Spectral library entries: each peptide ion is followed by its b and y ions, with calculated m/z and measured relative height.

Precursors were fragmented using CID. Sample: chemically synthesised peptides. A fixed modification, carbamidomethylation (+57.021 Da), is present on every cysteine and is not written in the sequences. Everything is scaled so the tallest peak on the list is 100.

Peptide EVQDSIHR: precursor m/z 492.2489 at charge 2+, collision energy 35
175.119 / 40 <y1>
229.118 / 20 <b2>
312.178 / 60 <y2>
378.193 / 80 <y6^2>
425.262 / 20 <y3>
427.728 / 20 <y7^2>
472.204 / 20 <b4>
512.294 / 100 <y4>
627.321 / 80 <y5>
755.379 / 80 <y6>
809.379 / 20 <b7>

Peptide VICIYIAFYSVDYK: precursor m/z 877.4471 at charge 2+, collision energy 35
310.176 / 20 <y2>
373.190 / 18 <b3>
425.203 / 32 <y3>
461.221 / 4 <y7^2>
486.274 / 16 <b4>
524.271 / 39 <y4>
611.304 / 75 <y5>
634.814 / 4 <y10^2>
649.338 / 32 <b5>
691.356 / 2 <y11^2>
762.422 / 59 <b6>
771.371 / 62 <y12^2>
774.367 / 75 <y6>
827.913 / 7 <y13^2>
833.459 / 80 <b7>
921.435 / 100 <y7>
980.527 / 41 <b8>
992.472 / 89 <y8>
1105.556 / 55 <y9>
1143.591 / 45 <b9>
1230.623 / 29 <b10>
1268.620 / 61 <y10>
1329.691 / 9 <b11>
1381.704 / 18 <y11>
1444.718 / 12 <b12>
1541.734 / 16 <y12>
1607.781 / 5 <b13>

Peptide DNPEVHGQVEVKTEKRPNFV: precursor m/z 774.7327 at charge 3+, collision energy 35
439.194 / 6 <b8^2>
456.173 / 6 <b4>
476.250 / 2 <y4>
495.772 / 2 <y8^2>
555.241 / 4 <b5>
559.819 / 4 <y9^2>
609.354 / 17 <y10^2>
632.352 / 4 <y5>
666.831 / 4 <b12^2>
673.875 / 4 <y11^2>
692.300 / 17 <b6>
717.355 / 9 <b13^2>
723.409 / 4 <y12^2>
749.321 / 9 <b7>
760.446 / 13 <y6>
787.438 / 2 <y13^2>
815.949 / 49 <y14^2>
877.380 / 4 <b8>
884.479 / 100 <y15^2>
889.489 / 6 <y7>
923.974 / 4 <b16^2>
934.013 / 43 <y16^2>
976.448 / 2 <b9>
990.537 / 17 <y8>
998.534 / 13 <y17^2>
1047.061 / 45 <y18^2>
1105.491 / 6 <b10>
1118.632 / 4 <y9>
1204.559 / 4 <b11>

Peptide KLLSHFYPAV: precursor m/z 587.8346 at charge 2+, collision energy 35
189.123 / 1 <y2>
286.176 / 50 <y3>
355.270 / 4 <b3>
442.302 / 3 <b4>
445.250 / 5 <b7^2>
449.239 / 17 <y4>
493.777 / 25 <b8^2>
529.295 / 100 <b9^2>
579.361 / 13 <b5>
596.308 / 1 <y5>
726.430 / 18 <b6>
733.367 / 5 <y6>
820.399 / 7 <y7>
889.493 / 99 <b7>
933.483 / 6 <y8>
1046.567 / 6 <y9>
1057.583 / 2 <b9>

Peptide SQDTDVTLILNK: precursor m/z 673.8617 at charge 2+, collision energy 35
216.098 / 16 <b2>
261.156 / 12 <y2>
331.125 / 11 <b3>
374.240 / 64 <y3>
432.173 / 10 <b4>
487.324 / 47 <y4>
547.199 / 14 <b5>
600.408 / 19 <y5>
630.346 / 3 <y11^2>
646.268 / 32 <b6>
701.456 / 54 <y6>
747.316 / 9 <b7>
800.524 / 24 <y7>
860.400 / 22 <b8>
915.551 / 26 <y8>
973.484 / 48 <b9>
1016.599 / 27 <y9>
1086.568 / 19 <b10>
1131.626 / 100 <y10>
1200.611 / 6 <b11>

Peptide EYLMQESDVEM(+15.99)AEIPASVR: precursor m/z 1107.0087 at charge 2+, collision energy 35
361.219 / 2 <y3>
529.309 / 100 <y5>
642.393 / 20 <y6>
771.436 / 6 <y7>
794.339 / 1 <b6>
842.473 / 6 <y8>
904.414 / 2 <y16^2>
960.956 / 2 <y17^2>
989.508 / 6 <y9>
996.398 / 2 <b8>
1095.466 / 5 <b9>
1118.551 / 9 <y10>
1217.620 / 3 <y11>
1224.509 / 3 <b10>
1332.646 / 3 <y12>
1371.544 / 3 <b11>
1419.678 / 6 <y13>
1442.581 / 4 <b12>
1548.721 / 4 <y14>
1571.624 / 13 <b13>
1676.780 / 2 <y15>
1684.708 / 50 <b14>
1852.798 / 1 <b16>

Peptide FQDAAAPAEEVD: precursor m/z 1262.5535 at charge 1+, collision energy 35
604.273 / 11 <b6>
659.288 / 100 <y6>
701.325 / 2 <b7>
730.325 / 17 <y7>
772.362 / 4 <b8>
801.362 / 5 <y8>
901.405 / 18 <b9>
1030.448 / 30 <b10>
1129.516 / 70 <b11>

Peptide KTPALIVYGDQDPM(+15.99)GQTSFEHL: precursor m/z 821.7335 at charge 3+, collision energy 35
269.161 / 3 <y2>
367.179 / 1 <y6^2>
398.203 / 7 <y3>
443.773 / 1 <b8^2>
511.324 / 8 <b5>
545.272 / 9 <y4>
581.763 / 100 <y10^2>
593.827 / 3 <b11^2>
624.408 / 20 <b6>
632.304 / 12 <y5>
639.277 / 15 <y11^2>
651.340 / 13 <b12^2>
699.867 / 3 <b13^2>
703.306 / 7 <y12^2>
723.476 / 35 <b7>
733.352 / 17 <y6>
760.820 / 3 <y13^2>
773.385 / 6 <b14^2>
789.330 / 28 <y14^2>
801.895 / 10 <b15^2>
861.410 / 6 <y7>
865.925 / 8 <b16^2>
870.862 / 33 <y15^2>
886.540 / 10 <b8>
916.448 / 8 <b17^2>
918.432 / 14 <y8>
920.396 / 36 <y16^2>
943.561 / 3 <b9>
959.964 / 6 <b18^2>
976.938 / 15 <y17^2>
1033.499 / 8 <b19^2>
1058.588 / 8 <b10>
1065.467 / 4 <y9>
1098.020 / 7 <b20^2>
1117.525 / 12 <y20^2>
1162.520 / 24 <y10>
1166.549 / 3 <b21^2>
1168.049 / 2 <y21^2>
1186.647 / 6 <b11>
1277.547 / 4 <y11>
1301.674 / 33 <b12>

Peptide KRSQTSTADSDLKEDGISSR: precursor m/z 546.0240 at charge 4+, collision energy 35
175.119 / 2 <y1>
262.151 / 3 <y2>
285.203 / 1 <b2>
301.174 / 1 <b5^2>
317.661 / 1 <y6^2>
335.517 / 4 <y9^3>
344.690 / 4 <b6^2>
349.183 / 17 <y3>
372.235 / 3 <b3>
382.183 / 2 <y7^2>
395.214 / 4 <b7^2>
402.870 / 1 <y11^3>
430.733 / 7 <b8^2>
441.213 / 1 <y12^3>
446.230 / 13 <y8^2>
462.267 / 7 <y4>
473.579 / 1 <b13^3>
488.246 / 34 <b9^2>
498.574 / 7 <y14^3>
500.294 / 5 <b4>
502.772 / 100 <y9^2>
516.594 / 10 <b14^3>
519.289 / 28 <y5>
527.585 / 2 <y15^3>
531.762 / 5 <b10^2>
554.936 / 5 <b15^3>
560.286 / 5 <y10^2>
561.267 / 3 <y16^3>
573.943 / 2 <b16^3>
589.276 / 81 <b11^2>
601.342 / 4 <b5>
603.802 / 47 <y11^2>
611.638 / 2 <b17^3>
632.964 / 3 <y18^3>
634.315 / 20 <y6>
640.648 / 2 <b18^3>
645.818 / 22 <b12^2>
661.315 / 56 <y12^2>
684.998 / 5 <y19^3>
688.374 / 7 <b6>
696.834 / 51 <y13^2>
709.865 / 12 <b13^2>
747.358 / 40 <y14^2>
763.358 / 38 <y7>
774.387 / 2 <b14^2>
789.421 / 2 <b7>
790.874 / 15 <y15^2>
841.397 / 3 <y16^2>
860.458 / 5 <b8>
891.453 / 4 <y8>
975.485 / 1 <b9>